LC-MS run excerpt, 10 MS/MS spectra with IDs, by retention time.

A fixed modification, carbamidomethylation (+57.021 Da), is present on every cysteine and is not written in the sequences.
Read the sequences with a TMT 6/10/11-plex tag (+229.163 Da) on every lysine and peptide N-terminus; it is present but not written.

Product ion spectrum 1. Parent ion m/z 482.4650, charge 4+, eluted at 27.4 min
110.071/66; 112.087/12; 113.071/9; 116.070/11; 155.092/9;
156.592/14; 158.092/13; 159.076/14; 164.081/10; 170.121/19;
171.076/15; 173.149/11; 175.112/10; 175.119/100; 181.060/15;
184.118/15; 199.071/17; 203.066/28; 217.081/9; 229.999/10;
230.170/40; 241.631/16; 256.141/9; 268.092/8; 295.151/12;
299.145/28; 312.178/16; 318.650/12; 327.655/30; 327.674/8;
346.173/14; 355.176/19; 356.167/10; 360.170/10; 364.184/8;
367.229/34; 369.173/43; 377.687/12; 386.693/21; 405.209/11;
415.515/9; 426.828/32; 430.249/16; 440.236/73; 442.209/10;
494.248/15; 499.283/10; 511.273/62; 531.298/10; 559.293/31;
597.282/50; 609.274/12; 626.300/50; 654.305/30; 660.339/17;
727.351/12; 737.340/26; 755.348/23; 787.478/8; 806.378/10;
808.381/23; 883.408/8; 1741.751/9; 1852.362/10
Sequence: HDDGTQSDSEN[Deamidated]AGAHR
Match confidence: 90%
Backbone bonds with an ion: 11 of 15 | Organism: Homo sapiens | Observed mass: 1925.831 Da
Peaks accounted for:
| m/z | ion |
|---|---|
| 175.119 | y1 |
| 440.236 | y4 |
| 110.071 | Imm-H |
| 511.273 | y5 |
| 626.300 | y6 |
| 597.282 | b3 |
| 369.173 | b5-H2O++ |
| 230.170 | whole tag |
| 367.229 | b1 |
| 327.655 | b4++ |
| 654.305 | b4 |
| 299.145 | b3++ |
| 203.066 | int(SD) |
| 737.340 | b5-H2O |
| 755.348 | b5 |
| 199.071 | int(SE-H2O) |
| 241.631 | b2++ |
| 312.178 | y2 |
| 184.118 | b1++ |
| 494.248 | y5-NH3 |
| 156.592 | y2++ |
| 159.076 | int(GT) |
| 158.092 | y1-NH3 |
| 318.650 | b4-H2O++ |
| 609.274 | y6-NH3 |
| 112.087 | Imm-R-NH3 |
| 295.151 | y2-NH3 |
| 442.209 | b6++ |
| 217.081 | int(SE) |
| 256.141 | y5++ |
| 883.408 | b6 |

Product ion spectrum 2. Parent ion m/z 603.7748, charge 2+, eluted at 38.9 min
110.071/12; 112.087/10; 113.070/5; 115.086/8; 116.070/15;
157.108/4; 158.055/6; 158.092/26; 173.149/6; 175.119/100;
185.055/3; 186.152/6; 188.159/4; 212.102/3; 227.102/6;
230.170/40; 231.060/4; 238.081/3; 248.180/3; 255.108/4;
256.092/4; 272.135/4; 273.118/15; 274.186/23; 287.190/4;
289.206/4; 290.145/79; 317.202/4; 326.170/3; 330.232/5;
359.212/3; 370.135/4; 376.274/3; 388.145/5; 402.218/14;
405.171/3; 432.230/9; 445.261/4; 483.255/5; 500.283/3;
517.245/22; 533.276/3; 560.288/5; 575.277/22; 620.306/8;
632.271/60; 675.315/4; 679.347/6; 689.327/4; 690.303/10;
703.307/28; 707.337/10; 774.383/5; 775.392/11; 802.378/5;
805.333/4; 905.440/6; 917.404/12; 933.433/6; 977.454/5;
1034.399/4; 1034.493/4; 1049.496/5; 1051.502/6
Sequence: GDN[Deamidated]N[Deamidated]AVDDR
Match confidence: 99%
Backbone bonds with an ion: 8 of 8 | Observed mass: 1205.535 Da
Peaks accounted for:
| m/z | ion |
|---|---|
| 175.119 | y1 |
| 290.145 | y2 |
| 632.271 | b4 |
| 230.170 | whole tag |
| 703.307 | b5 |
| 158.092 | y1-NH3 |
| 575.277 | y5 |
| 517.245 | b3 |
| 273.118 | y2-NH3 |
| 402.218 | b2 |
| 917.404 | b7 |
| 112.087 | Imm-R-NH3 |
| 690.303 | y6 |
| 774.383 | a6 |
| 802.378 | b6 |
| 388.145 | y3-NH3 |
| 287.190 | b1 |
| 231.060 | int(DN[Deamidated]) |
| 805.333 | y7 |
| 675.315 | a5 |
| 157.108 | y1-H2O |
| 272.135 | y2-H2O |
| 405.171 | y3 |

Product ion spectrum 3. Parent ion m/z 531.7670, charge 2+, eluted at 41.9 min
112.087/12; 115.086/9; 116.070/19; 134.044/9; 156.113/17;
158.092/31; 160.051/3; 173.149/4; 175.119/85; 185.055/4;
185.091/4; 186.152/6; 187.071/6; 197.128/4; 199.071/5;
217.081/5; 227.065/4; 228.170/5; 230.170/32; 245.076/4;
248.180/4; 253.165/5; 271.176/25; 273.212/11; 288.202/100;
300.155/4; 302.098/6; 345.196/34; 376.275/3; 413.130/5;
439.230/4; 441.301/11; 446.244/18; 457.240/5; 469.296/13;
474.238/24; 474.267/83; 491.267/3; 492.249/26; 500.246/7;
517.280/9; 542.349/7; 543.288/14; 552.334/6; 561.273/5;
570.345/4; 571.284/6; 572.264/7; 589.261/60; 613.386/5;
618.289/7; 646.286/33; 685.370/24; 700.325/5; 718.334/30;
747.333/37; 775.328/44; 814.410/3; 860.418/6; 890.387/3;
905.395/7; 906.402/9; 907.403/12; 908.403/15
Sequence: DEN[Deamidated]GELR
Match confidence: 99%
Backbone bonds with an ion: 6 of 6 | Organism: Homo sapiens | Observed mass: 1061.519 Da
Peaks accounted for:
| m/z | ion |
|---|---|
| 288.202 | y2 |
| 175.119 | y1 |
| 474.267 | y4 |
| 589.261 | b3 |
| 775.328 | b5 |
| 747.333 | a5 |
| 345.196 | b1 |
| 646.286 | b4 |
| 230.170 | whole tag |
| 158.092 | y1-NH3 |
| 718.334 | y6 |
| 271.176 | y2-NH3 |
| 474.238 | b2 |
| 446.244 | a2 |
| 112.087 | Imm-R-NH3 |
| 618.289 | a4 |
| 572.264 | y5-NH3 |
| 302.098 | int(EN[Deamidated]G) |
| 187.071 | int(GE) |
| 571.284 | y5-H2O |
| 700.325 | y6-H2O |
| 217.081 | int(EN[Deamidated]-CO) |
| 457.240 | y4-NH3 |
| 561.273 | a3 |
| 245.076 | int(EN[Deamidated]) |
| 300.155 | int(GEL) |
| 227.065 | int(EN[Deamidated]-H2O) |

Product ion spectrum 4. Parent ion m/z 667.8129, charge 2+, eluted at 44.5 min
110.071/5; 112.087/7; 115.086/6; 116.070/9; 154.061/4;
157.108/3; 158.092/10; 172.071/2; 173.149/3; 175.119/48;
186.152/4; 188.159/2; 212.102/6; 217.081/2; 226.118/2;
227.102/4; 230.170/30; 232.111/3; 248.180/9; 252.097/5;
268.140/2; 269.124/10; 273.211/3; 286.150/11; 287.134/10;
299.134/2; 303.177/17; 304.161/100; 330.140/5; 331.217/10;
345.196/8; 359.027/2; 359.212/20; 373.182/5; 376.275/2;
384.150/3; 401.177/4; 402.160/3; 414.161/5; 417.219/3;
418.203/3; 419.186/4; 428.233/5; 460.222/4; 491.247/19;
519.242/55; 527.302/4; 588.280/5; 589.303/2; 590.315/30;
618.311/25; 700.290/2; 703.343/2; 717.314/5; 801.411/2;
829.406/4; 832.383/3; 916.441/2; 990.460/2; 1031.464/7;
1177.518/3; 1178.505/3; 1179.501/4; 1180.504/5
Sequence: ECVPNSN[Deamidated]ER
Match confidence: 99%
Backbone bonds with an ion: 7 of 8 | Organism: Bos taurus | Observed mass: 1333.611 Da
Peaks accounted for:
| m/z | ion |
|---|---|
| 304.161 | y2 |
| 519.242 | b2 |
| 175.119 | y1 |
| 590.315 | a3 |
| 230.170 | whole tag |
| 618.311 | b3 |
| 359.212 | b1 |
| 491.247 | a2 |
| 286.150 | y2-H2O |
| 331.217 | a1 |
| 287.134 | y2-NH3 |
| 158.092 | y1-NH3 |
| 1031.464 | b7 |
| 112.087 | Imm-R-NH3 |
| 212.102 | int(PN) |
| 414.161 | int(PNSN[Deamidated]) |
| 717.314 | y6 |
| 419.186 | y3 |
| 401.177 | y3-H2O |
| 829.406 | b5 |
| 402.160 | y3-NH3 |
| 157.108 | y1-H2O |
| 700.290 | y6-NH3 |
| 916.441 | b6 |
| 299.134 | int(PNS) |
| 801.411 | a5 |

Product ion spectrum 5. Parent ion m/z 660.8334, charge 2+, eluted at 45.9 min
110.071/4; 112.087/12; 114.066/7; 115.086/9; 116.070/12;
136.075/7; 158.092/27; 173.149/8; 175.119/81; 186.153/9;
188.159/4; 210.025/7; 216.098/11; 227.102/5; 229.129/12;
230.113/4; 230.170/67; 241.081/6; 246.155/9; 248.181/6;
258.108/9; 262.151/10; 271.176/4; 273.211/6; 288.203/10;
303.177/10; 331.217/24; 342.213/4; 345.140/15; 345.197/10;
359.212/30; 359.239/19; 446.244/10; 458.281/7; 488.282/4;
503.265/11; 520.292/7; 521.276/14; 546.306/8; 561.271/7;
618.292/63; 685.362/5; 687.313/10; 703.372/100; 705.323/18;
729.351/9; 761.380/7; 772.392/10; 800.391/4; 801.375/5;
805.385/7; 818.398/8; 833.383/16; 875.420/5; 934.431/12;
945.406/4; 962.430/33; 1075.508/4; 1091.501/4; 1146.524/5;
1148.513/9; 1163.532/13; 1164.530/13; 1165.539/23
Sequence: ESGN[Deamidated]SQELAR
Match confidence: 99%
Backbone bonds with an ion: 9 of 9 | Organism: Homo sapiens | Observed mass: 1319.652 Da
Peaks accounted for:
| m/z | ion |
|---|---|
| 703.372 | y6 |
| 175.119 | y1 |
| 230.170 | whole tag |
| 618.292 | b4 |
| 962.430 | b7 |
| 359.212 | b1 |
| 158.092 | y1-NH3 |
| 331.217 | a1 |
| 359.239 | y3 |
| 705.323 | b5 |
| 833.383 | b6 |
| 345.140 | int(SQE) |
| 934.431 | a7 |
| 112.087 | Imm-R-NH3 |
| 229.129 | y2-NH3 |
| 216.098 | int(SQ) |
| 503.265 | b3 |
| 446.244 | b2 |
| 687.313 | b5-H2O |
| 246.155 | y2 |
| 258.108 | int(QE) |
| 818.398 | y7 |
| 805.385 | a6 |
| 685.362 | y6-H2O |
| 801.375 | y7-NH3 |
| 875.420 | y8 |
| 800.391 | y7-H2O |
| 342.213 | y3-NH3 |
| 488.282 | y4 |
| 230.113 | int(QE-CO) |
| 1075.508 | b8 |
| 945.406 | b7-NH3 |

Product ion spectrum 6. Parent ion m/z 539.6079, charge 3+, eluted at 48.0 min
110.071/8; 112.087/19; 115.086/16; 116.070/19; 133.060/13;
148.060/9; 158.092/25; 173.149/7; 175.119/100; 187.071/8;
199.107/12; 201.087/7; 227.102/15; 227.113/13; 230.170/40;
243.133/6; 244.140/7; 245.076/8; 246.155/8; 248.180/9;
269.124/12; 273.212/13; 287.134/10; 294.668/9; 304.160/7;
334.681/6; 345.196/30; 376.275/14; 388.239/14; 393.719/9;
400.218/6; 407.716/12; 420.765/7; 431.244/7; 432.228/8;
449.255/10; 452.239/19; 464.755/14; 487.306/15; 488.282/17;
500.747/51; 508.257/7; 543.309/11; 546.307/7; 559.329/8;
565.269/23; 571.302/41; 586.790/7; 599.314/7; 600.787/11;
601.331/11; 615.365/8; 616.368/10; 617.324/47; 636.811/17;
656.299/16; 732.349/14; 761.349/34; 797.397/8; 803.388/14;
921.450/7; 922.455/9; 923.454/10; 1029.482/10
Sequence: N[Deamidated]SRPEAN[Deamidated]EALER
Match confidence: 99%
Backbone bonds with an ion: 10 of 11 | Organism: Homo sapiens | Observed mass: 1615.802 Da
Peaks accounted for:
| m/z | ion |
|---|---|
| 175.119 | y1 |
| 500.747 | b7++ |
| 617.324 | y5 |
| 571.302 | b3-NH3 |
| 230.170 | whole tag |
| 345.196 | b1 |
| 158.092 | y1-NH3 |
| 565.269 | b8++ |
| 112.087 | Imm-R-NH3 |
| 636.811 | y11++ |
| 488.282 | y4 |
| 227.102 | int(PE) |
| 803.388 | y7 |
| 732.349 | y6 |
| 407.716 | b5++ |
| 199.107 | int(PE-CO) |
| 600.787 | b9++ |
| 1029.482 | y9 |
| 287.134 | y2-NH3 |
| 294.668 | b3++ |
| 432.228 | b2 |
| 187.071 | int(AN[Deamidated]) |
| 245.076 | int(N[Deamidated]E) |
| 797.397 | b5-NH3 |
| 244.140 | int(SR) |
| 599.314 | y5-H2O |
| 201.087 | int(EA) |
| 304.160 | y2 |
| 400.218 | y3-NH3 |
| 334.681 | b4-NH3++ |
| 243.133 | int(LE) |

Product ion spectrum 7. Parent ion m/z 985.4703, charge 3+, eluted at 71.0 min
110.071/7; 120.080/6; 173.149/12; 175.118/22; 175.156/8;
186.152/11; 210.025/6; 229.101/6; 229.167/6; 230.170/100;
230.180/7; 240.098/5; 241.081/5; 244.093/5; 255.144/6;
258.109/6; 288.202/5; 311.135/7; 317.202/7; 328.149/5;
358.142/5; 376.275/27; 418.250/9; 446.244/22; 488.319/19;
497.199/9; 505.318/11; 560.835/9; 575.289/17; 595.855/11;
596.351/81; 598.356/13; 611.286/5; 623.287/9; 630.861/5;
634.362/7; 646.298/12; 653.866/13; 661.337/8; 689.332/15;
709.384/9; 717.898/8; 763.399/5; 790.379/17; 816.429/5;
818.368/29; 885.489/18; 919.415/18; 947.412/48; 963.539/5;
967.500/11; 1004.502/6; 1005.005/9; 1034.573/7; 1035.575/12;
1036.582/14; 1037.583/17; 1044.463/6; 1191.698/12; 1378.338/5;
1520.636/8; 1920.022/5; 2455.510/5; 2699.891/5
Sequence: SEENEEPMETDQN[Deamidated]AKEEEK
Match confidence: 95%
Backbone bonds with an ion: 15 of 18 | Organism: Homo sapiens | Observed mass: 2953.389 Da
Peaks accounted for:
| m/z | ion |
|---|---|
| 230.170 | whole tag |
| 596.351 | y6++ |
| 947.412 | b6 |
| 818.368 | b5 |
| 376.275 | y1 |
| 446.244 | b2 |
| 919.415 | a6 |
| 575.289 | b3 |
| 790.379 | a5 |
| 689.332 | b4 |
| 653.866 | y7++ |
| 1191.698 | y6 |
| 505.318 | y2 |
| 1005.005 | y13++ isotope |
| 560.835 | y5++ |
| 709.384 | y8-NH3++ |
| 418.250 | a2 |
| 1520.636 | b11 |
| 717.898 | y8++ |
| 661.337 | a4 |
| 634.362 | y3 |
| 317.202 | b1 |
| 1004.502 | y13++ |
| 1044.463 | b7 |
| 229.101 | int(PM) |
| 763.399 | y4 |
| 244.093 | int(EN) |
| 358.142 | int(EPM) |

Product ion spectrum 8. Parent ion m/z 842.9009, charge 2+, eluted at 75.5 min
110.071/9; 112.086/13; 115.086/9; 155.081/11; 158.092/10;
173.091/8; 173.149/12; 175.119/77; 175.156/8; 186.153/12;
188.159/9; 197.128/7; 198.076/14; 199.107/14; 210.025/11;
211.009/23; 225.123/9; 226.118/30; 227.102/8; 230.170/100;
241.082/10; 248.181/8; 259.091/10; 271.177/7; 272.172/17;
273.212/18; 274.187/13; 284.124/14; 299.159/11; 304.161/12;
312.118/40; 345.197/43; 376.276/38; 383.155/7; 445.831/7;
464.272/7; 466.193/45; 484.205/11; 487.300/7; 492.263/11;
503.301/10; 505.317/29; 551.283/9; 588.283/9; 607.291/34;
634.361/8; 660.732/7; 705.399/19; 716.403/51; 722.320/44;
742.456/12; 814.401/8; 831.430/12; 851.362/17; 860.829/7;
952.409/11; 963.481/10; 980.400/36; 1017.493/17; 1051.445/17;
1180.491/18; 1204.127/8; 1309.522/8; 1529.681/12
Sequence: DFDDEEAEEK
Match confidence: 99%
Backbone bonds with an ion: 9 of 9 | Organism: Homo sapiens | Observed mass: 1683.787 Da | Specificity: one end was not made by the enzyme
Peaks accounted for:
| m/z | ion |
|---|---|
| 230.170 | whole tag |
| 722.320 | b4 |
| 345.197 | b1 |
| 376.276 | y1 |
| 980.400 | b6 |
| 607.291 | b3 |
| 505.317 | y2 |
| 705.399 | y4 |
| 1180.491 | b8 |
| 851.362 | b5 |
| 1051.445 | b7 |
| 952.409 | a6 |
| 492.263 | b2 |
| 963.481 | y6 |
| 1309.522 | b9 |
| 634.361 | y3 |
| 464.272 | a2 |

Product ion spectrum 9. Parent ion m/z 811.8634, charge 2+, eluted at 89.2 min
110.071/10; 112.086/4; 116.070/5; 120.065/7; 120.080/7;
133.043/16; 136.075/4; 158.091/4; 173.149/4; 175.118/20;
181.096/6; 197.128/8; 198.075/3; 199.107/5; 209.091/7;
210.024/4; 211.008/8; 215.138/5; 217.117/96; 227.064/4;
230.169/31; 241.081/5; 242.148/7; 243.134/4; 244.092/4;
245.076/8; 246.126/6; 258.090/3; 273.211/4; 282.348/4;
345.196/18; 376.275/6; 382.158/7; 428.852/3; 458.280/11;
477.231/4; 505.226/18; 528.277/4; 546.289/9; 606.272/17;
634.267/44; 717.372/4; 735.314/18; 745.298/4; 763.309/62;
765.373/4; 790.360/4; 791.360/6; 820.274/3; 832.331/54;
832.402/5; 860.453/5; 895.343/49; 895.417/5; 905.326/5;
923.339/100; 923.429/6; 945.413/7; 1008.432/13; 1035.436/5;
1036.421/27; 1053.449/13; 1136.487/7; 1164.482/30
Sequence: DCEECIQLEPT
Match confidence: 99%
Backbone bonds with an ion: 9 of 10 | Organism: Homo sapiens | Observed mass: 1621.712 Da | Specificity: one end was not made by the enzyme
Peaks accounted for:
| m/z | ion |
|---|---|
| 923.339 | b5 |
| 217.117 | y2 |
| 763.309 | b4 |
| 895.343 | a5 |
| 634.267 | b3 |
| 230.169 | whole tag |
| 1164.482 | b7 |
| 1036.421 | b6 |
| 735.314 | a4 |
| 505.226 | b2 |
| 345.196 | b1 |
| 606.272 | a3 |
| 133.043 | Imm-C(cam) |
| 1008.432 | a6 |
| 120.065 | y1 |
| 1136.487 | a7 |
| 242.148 | int(IQ) |
| 215.138 | int(LE-CO) |
| 199.107 | y2-H2O |
| 905.326 | b5-H2O |
| 745.298 | b4-H2O |
| 477.231 | a2 |
| 243.134 | int(LE) |

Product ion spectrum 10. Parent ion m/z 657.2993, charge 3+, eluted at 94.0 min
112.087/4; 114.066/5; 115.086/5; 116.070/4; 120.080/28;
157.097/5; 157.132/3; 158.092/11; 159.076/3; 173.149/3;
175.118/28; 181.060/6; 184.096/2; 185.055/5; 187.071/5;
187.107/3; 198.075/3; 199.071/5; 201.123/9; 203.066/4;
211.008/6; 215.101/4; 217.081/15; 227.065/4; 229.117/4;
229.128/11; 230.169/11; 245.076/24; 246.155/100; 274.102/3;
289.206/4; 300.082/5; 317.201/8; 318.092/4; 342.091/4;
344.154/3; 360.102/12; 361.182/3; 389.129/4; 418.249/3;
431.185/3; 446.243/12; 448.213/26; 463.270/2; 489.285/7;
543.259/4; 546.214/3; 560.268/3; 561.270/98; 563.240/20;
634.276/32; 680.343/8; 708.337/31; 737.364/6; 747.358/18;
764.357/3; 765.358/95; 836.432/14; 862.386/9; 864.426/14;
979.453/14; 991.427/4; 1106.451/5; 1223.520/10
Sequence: SEDFGVN[Deamidated]EDLADSDAR
Match confidence: 99%
Backbone bonds with an ion: 15 of 15 | Organism: Homo sapiens | Observed mass: 1968.876 Da
Peaks accounted for:
| m/z | ion |
|---|---|
| 246.155 | y2 |
| 561.270 | b3 |
| 765.358 | b5 |
| 634.276 | y6 |
| 708.337 | b4 |
| 120.080 | Imm-F |
| 175.118 | y1 |
| 448.213 | y4 |
| 245.076 | int(ED) |
| 563.240 | y5 |
| 747.358 | y7 |
| 217.081 | int(ED-CO) |
| 979.453 | b7 |
| 836.432 | a6 |
| 864.426 | b6 |
| 446.243 | b2 |
| 360.102 | int(N[Deamidated]ED) |
| 158.092 | y1-NH3 |
| 230.169 | whole tag |
| 229.128 | y2-NH3 |
| 1223.520 | b9 |
| 862.386 | y8 |
| 201.123 | int(DL-CO) |
| 317.201 | b1 |
| 680.343 | a4 |
| 737.364 | a5 |
| 157.097 | int(GV) |
| 185.055 | int(DS-H2O) |
| 1106.451 | y10 |
| 187.071 | int(AD) |
| 300.082 | int(DSD-H2O) |
| 318.092 | int(DSD) |
| 227.065 | int(ED-H2O) |
| 389.129 | int(ADSD) |
| 342.091 | int(N[Deamidated]ED-H2O) |
| 112.087 | Imm-R-NH3 |
| 229.117 | int(DL) |
| 991.427 | y9 |
| 543.259 | b3-H2O |
| 203.066 | int(DS) |
| 215.101 | int(VN[Deamidated]) |
| 289.206 | a1 |
| 418.249 | a2 |
| 344.154 | y3-NH3 |
| 159.076 | int(AD-CO) |
| 546.214 | y5-NH3 |
| 361.182 | y3 |
| 187.107 | int(VN[Deamidated]-CO) |
| 274.102 | int(ADS) |
| 431.185 | y4-NH3 |

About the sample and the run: Biological source: Homo sapiens. Cells treated with JPH203 for 1 day; proteins digested, TMT-labelled, phosphopeptides enriched by immobilized metal affinity chromatography (IMAC) or whole proteome analysed; fractionated; LC-MS/MS on Q Exactive with MS2-based TMT quantitation. Recorded for this sample: strain: KKU-055; material: biliary tract cancer cells; extract: whole proteome. Protease for the digest: trypsin. Source instrument: Q Exactive.